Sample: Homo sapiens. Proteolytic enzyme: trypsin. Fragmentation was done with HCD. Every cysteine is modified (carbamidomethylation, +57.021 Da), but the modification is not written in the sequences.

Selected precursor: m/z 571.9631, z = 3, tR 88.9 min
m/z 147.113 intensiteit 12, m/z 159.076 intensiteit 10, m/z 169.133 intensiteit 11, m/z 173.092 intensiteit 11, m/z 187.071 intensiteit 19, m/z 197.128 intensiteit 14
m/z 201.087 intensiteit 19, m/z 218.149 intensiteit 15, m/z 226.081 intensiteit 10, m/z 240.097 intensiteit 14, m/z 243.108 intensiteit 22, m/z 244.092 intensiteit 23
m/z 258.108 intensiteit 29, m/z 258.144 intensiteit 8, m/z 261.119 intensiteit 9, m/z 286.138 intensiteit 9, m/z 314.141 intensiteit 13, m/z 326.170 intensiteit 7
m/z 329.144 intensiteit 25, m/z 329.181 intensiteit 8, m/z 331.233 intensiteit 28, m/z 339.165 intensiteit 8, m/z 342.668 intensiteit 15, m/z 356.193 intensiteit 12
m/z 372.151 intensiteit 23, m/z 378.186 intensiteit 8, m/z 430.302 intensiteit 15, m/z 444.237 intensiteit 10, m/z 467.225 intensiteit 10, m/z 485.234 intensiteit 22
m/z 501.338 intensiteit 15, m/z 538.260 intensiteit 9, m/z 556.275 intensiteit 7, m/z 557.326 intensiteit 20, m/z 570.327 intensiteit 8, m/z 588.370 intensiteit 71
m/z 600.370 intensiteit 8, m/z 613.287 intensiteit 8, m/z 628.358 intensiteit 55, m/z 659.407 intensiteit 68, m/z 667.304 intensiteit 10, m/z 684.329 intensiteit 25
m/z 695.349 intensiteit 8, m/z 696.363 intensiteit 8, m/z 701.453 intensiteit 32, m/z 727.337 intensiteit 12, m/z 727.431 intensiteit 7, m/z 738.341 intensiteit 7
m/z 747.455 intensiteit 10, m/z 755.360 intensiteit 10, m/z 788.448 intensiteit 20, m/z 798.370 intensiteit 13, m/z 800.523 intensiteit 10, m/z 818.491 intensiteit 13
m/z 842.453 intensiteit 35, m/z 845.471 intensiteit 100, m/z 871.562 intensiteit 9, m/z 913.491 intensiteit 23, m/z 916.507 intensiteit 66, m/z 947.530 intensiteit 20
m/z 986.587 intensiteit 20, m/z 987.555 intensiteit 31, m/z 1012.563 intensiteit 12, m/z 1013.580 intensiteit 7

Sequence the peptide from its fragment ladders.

The uncharged mass of the precursor at m/z 571.9631 (3+) is 1712.867 Da.

y series from the C-terminal end, starting value H2O + H+ (19.018):
y1 147.113: +128.095 = K
y2 218.149: +71.036 = A
y3 331.233: +113.084 = L/I
y4 430.302: +99.069 = V
y5 501.338: +71.036 = A
y6 588.370: +87.032 = S
y7 659.407: +71.037 = A
y8 788.448: +129.041 = E
y9 845.471: +57.023 = G
y10 916.507: +71.036 = A
Last y ion to whole peptide (MH+): 797.37 = residues not identified by this step

Stepping through the b ions from the N-terminus, beginning from a proton (1.007):
b2 244.092: +243.085 = perhaps D + Q, or E + N, or G + W (order unknown)
b3 372.151: +128.059 = Q
b4 485.234: +113.083 = L/I
b6 727.337: +242.103 = perhaps N + Q (order unknown)
b7 798.370: +71.033 = A

Putting the steps together: [gap 243.085]QL[gap 242.103]AAGEASAVLAK. This is not a full sequence. L = Leu or Ile.

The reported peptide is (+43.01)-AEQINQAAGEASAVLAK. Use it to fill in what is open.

- (+43.01)-AE: calculated 243.086, observed 243.085
- NQ: calculated 242.102, observed 242.103
The peptide's calculated mass is 1712.869 Da.

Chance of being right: 0.99
What each peak is: [(845.47, "y9"), (588.37, "y6"), (659.41, "y7"), (916.51, "y10"), (258.11, "int EQ"), (331.23, "y3"), (329.14, "int AAGE"), (372.15, "b3"), (244.09, "b2"), (243.11, "int NQ"), (485.23, "b4"), (788.45, "y8"), (187.07, "int GE"), (201.09, "int EA"), (218.15, "y2"), (501.34, "y5"), (430.30, "y4"), (240.10, "int EQ-H2O"), (798.37, "b7"), (356.19, "int QIN"), (147.11, "y1"), (727.34, "b6"), (173.09, "int EA-CO"), (226.08, "b2-H2O"), (467.23, "b4-H2O"), (159.08, "int AS"), (329.18, "int ASAV"), (258.14, "int SAV")]